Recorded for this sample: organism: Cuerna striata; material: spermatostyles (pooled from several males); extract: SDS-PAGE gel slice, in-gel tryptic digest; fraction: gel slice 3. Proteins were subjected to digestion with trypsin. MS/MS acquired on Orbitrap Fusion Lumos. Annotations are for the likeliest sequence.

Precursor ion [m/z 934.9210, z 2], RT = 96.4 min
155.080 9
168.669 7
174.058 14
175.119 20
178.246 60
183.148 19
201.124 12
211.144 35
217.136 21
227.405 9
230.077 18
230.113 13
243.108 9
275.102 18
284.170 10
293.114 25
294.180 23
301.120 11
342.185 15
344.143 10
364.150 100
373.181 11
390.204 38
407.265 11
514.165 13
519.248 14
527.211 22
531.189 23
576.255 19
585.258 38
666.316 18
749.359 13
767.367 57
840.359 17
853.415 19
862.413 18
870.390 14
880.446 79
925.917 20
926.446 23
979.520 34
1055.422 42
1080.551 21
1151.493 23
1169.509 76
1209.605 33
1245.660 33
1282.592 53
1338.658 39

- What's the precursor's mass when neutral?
  1867.827 Da; that is (m/z − 1.00728) times 2.

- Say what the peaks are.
  174.058	b1
175.119	y1
373.181	y4-NH3
390.204	y4
514.165	b4-NH3
519.248	y5
531.189	b4
666.316	y6
749.359	y7-H2O
767.367	y7
880.446	y8
925.917	p-H2O²⁺
979.520	y9
1080.551	y10
1209.605	y11
1338.658	y12

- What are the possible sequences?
  [+42.0106]-MDNQEETVLTFEGTGR
Probability: 0.99